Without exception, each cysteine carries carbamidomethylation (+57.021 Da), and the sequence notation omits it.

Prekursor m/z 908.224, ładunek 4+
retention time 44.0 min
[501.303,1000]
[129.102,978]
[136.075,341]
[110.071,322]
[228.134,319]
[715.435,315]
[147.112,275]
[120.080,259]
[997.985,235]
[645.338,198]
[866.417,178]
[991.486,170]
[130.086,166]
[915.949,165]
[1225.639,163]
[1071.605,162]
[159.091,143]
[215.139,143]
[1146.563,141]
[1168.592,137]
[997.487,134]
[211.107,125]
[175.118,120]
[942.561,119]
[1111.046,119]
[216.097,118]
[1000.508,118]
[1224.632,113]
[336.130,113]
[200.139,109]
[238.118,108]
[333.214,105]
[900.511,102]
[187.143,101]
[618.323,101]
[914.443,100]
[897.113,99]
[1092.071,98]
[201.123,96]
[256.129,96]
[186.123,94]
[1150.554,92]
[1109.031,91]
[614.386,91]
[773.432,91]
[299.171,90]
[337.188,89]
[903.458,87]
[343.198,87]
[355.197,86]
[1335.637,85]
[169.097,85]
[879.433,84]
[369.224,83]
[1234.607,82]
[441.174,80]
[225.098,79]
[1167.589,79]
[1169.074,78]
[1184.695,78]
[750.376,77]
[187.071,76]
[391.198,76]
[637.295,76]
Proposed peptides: {"KVDFQGTTNLETIGDHAFQNTKLENITIPASVK": "90%"}
Modified residues: none
Explained intensity: 49%
Cleavages seen: 14 of 32
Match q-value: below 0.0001
Source protein: Cell surface protein (CUC04_01265, A0A2G9IEI3)
Position in protein: 419-451
Taxon: Prevotella intermedia
Observed mass: 3628.867 Da
Stretches of unproven order: K1-D3, F4-Q5, G6-N9, L10-I13, G14-A17, F18-N20, T21-K22, N25-I26, P29-A30, S31-V32
Fragment ions:
[501.303,1000] [y5+]
[129.102,978] [y1-H2O+]
[136.075,341] [unassigned]
[110.071,322] [Imm-H]
[228.134,319] [unassigned]
[715.435,315] [y7+]
[147.112,275] [y1+]
[120.080,259] [Imm-F]
[997.985,235] [unassigned]
[645.338,198] [unassigned]
[866.417,178] [unassigned]
[991.486,170] [b9+]
[130.086,166] [y1-NH3+]
[915.949,165] [unassigned]
[1225.639,163] [unassigned]
[1071.605,162] [y10+]
[159.091,143] [unassigned]
[215.139,143] [unassigned]
[1146.563,141] [unassigned]
[1168.592,137] [unassigned]
[997.487,134] [unassigned]
[211.107,125] [unassigned]
[175.118,120] [unassigned]
[942.561,119] [y9+]
[1111.046,119] [unassigned]
[216.097,118] [unassigned]
[1000.508,118] [unassigned]
[1224.632,113] [unassigned]
[336.130,113] [unassigned]
[200.139,109] [unassigned]
[238.118,108] [internal-PAS-H2O]
[333.214,105] [y3+]
[900.511,102] [unassigned]
[187.143,101] [unassigned]
[618.323,101] [b5+]
[914.443,100] [b17++]
[897.113,99] [unassigned]
[1092.071,98] [y20++]
[201.123,96] [unassigned]
[256.129,96] [internal-PAS]
[186.123,94] [unassigned]
[1150.554,92] [b21-H2O++]
[1109.031,91] [b20++]
[614.386,91] [y6+]
[773.432,91] [unassigned]
[299.171,90] [unassigned]
[337.188,89] [unassigned]
[903.458,87] [unassigned]
[343.198,87] [b3+]
[355.197,86] [internal-PASV]
[1335.637,85] [unassigned]
[169.097,85] [unassigned]
[879.433,84] [unassigned]
[369.224,83] [unassigned]
[1234.607,82] [unassigned]
[441.174,80] [unassigned]
[225.098,79] [unassigned]
[1167.589,79] [unassigned]
[1169.074,78] [unassigned]
[1184.695,78] [y11+]
[750.376,77] [unassigned]
[187.071,76] [unassigned]
[391.198,76] [unassigned]
[637.295,76] [unassigned]

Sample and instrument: Sampled organism(s): Prevotella intermedia ATCC 25611 = DSM 20706. Sample conditions: strain: ATCC 25611; medium: brain-heart infusion and tryptic soy broth with hemin, vitamin K and cysteine; time: 24 h growth. Digestion enzyme: trypsin. The instrument was Orbitrap Fusion Lumos.